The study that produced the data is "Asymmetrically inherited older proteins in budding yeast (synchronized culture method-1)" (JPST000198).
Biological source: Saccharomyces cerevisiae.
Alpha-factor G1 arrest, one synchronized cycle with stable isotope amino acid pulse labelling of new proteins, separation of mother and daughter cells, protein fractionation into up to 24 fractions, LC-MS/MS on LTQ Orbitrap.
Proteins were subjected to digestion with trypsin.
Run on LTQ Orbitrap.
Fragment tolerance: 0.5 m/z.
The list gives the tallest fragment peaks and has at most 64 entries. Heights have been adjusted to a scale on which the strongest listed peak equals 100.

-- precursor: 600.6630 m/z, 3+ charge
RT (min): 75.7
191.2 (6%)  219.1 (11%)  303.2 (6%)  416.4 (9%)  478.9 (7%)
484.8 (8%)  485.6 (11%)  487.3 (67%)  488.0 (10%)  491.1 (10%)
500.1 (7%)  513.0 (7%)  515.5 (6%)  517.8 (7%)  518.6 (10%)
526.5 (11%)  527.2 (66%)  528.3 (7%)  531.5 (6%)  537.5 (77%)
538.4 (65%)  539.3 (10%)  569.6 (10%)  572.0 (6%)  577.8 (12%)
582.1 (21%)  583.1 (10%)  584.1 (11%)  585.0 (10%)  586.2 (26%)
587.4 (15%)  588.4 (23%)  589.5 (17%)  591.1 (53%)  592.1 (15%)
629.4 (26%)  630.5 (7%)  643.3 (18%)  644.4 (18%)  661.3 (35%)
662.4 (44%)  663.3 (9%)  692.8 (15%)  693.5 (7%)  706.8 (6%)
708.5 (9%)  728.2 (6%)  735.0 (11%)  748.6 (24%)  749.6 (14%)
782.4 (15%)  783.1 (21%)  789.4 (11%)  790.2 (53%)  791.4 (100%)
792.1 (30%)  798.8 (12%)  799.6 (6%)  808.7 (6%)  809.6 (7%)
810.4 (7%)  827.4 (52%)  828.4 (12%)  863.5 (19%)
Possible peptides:
1) FAIDHNEPQLNVIVGK[Label:13C(6)], probability 40%
Ions assigned:
191.2 a_2
219.1 b_2
487.3 y_9 2+
517.8 b_9-H2O 2+
527.2 b_9 2+
735.0 y_13 2+
748.6 y_7
749.6 y_7 iso1
791.4 y_14 2+
810.4 b_7-NH3
827.4 b_7 or y_15 2+